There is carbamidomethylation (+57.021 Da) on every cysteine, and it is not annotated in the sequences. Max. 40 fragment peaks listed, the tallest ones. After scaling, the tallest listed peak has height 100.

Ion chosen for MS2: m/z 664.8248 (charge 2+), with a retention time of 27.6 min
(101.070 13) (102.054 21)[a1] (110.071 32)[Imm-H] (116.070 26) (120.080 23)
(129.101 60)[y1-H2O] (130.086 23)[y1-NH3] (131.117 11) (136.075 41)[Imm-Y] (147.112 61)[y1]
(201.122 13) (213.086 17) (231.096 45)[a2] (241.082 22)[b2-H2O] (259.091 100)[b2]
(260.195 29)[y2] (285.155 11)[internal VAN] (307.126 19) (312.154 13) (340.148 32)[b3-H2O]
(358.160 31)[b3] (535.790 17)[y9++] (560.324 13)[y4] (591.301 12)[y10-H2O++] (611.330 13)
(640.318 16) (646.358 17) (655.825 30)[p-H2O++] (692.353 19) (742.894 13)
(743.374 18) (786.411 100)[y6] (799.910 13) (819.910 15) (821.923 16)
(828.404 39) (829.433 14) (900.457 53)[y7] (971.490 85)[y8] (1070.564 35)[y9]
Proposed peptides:
1. Q[+0.9840]EVANPEHYIK | 0.99
Mods: deamidation on Q1 | Formula: C59H89N15O20 | Theoretical neutral mass: 1327.6408 Da | Precursor mass error: -4.3 ppm | Bonds covered: 7 of 10 | Protein match: Eukaryotic translation initiation factor 4E (EIF4E, P06730) | Protein positions: 26-36

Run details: Taxonomy: Homo sapiens. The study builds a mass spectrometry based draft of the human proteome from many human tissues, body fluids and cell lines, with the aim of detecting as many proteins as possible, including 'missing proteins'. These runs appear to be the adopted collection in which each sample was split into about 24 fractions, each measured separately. The peptide ions were fragmented by HCD.